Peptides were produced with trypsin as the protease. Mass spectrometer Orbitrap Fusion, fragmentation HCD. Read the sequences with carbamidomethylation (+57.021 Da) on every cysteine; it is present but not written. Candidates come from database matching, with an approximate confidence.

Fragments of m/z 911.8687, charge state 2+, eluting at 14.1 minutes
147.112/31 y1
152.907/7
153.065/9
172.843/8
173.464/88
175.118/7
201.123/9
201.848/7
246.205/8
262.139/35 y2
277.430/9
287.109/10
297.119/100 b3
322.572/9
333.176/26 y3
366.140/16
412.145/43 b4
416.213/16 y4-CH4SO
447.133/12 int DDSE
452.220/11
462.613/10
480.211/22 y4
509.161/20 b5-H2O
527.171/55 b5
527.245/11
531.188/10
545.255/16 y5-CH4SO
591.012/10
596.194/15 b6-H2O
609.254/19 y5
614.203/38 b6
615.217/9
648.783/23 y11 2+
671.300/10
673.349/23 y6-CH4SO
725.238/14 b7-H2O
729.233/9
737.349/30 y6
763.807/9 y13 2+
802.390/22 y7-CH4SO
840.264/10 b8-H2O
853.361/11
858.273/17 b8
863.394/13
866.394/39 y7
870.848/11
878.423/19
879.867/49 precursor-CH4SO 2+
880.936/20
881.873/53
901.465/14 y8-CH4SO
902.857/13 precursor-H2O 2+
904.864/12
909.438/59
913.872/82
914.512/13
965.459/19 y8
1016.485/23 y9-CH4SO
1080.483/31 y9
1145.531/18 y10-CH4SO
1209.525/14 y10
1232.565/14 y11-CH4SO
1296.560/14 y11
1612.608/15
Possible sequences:
  (pyro)-QGQDDSEDVEKEM(ox)ADK	0.99
Mods: cyclisation to pyroglutamate on the N-terminus and oxidation on M13
Calculated monoisotopic mass: 1821.7211 Da
Matched intensity: 59%
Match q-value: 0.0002
Precursor neutral mass: 1821.723 Da
Order not fixed by the main ion series: Q1-Q3